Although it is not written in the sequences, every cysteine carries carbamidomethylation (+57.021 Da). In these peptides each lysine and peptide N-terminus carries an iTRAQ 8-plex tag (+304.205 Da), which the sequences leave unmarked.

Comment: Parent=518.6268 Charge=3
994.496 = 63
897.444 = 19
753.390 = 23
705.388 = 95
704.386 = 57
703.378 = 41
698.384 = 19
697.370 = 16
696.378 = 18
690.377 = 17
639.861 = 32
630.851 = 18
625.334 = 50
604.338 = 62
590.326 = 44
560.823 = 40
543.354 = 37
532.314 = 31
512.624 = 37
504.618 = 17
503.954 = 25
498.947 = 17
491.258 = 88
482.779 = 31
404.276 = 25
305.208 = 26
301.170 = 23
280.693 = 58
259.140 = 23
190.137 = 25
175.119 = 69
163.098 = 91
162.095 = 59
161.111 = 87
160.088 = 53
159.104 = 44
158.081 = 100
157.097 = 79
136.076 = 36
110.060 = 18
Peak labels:
  175.119 y1
  491.258 y5
  590.326 y6
  753.390 y7
  897.444 y9
  994.496 y10
  280.693 b2++
  482.779 b6++
  532.314 b7++
  560.823 b8++
  604.338 b9++
  639.861 b10++
  690.377 b11++
  259.140 y2-NH3
  543.354 b2-NH3
  630.851 b10-H2O++
  512.624 precursor-H2O+++
  157.097 int. VG
  136.076 Imm-Y
Proposed peptide: VRPGSYVGSATR [confident, 99%]
Formula: C60[13C]7H112N21[15N]O20
Matched intensity: 47%
Backbone bonds with an ion: 9 of 11
Protein's organism: Phaeodactylum tricornutum
Stretches of unproven order: V1-R2, G4-S5

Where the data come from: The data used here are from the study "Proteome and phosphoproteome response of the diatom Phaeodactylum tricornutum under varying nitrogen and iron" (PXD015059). Sample organism: Phaeodactylum tricornutum. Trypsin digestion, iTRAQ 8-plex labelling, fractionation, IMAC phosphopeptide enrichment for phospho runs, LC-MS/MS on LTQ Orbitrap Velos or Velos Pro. Sample conditions: material: cells. The protease used was trypsin. Acquired on LTQ Orbitrap Velos.